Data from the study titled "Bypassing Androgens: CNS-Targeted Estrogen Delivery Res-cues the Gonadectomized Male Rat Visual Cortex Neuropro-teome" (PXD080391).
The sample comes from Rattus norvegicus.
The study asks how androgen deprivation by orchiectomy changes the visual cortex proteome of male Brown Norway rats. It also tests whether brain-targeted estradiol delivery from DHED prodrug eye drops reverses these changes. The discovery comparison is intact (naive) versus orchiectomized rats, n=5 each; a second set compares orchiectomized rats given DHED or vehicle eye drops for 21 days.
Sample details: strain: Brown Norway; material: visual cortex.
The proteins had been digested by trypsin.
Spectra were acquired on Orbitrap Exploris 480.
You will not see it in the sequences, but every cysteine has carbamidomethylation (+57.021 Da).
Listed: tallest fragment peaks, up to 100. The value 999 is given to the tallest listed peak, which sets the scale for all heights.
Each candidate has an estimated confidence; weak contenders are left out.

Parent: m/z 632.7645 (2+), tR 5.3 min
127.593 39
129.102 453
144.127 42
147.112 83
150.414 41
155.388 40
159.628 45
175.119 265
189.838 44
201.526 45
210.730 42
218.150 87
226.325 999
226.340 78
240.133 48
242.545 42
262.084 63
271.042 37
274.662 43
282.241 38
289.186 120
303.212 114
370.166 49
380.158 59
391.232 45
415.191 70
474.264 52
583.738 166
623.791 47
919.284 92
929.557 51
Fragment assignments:
147.112 y1 +K
218.150 y2 +A
262.084 b2 +CT
919.284 b7
129.102 y1-H2O
Proposed peptide: CTMHCNDKAK
ID confidence: 90%
Close rivals: n/a
Mods: only the fixed ones
Chemical formula: C48H81N17O17S3
Error: -1.1 ppm
Matched intensity: 23%
Bonds covered: 4 of 9
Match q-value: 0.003
Protein match: Protein FAM136A (Fam136a, B0BN94)
Protein positions: 82-91
Species: Rattus norvegicus
Observed mass: 1263.514 Da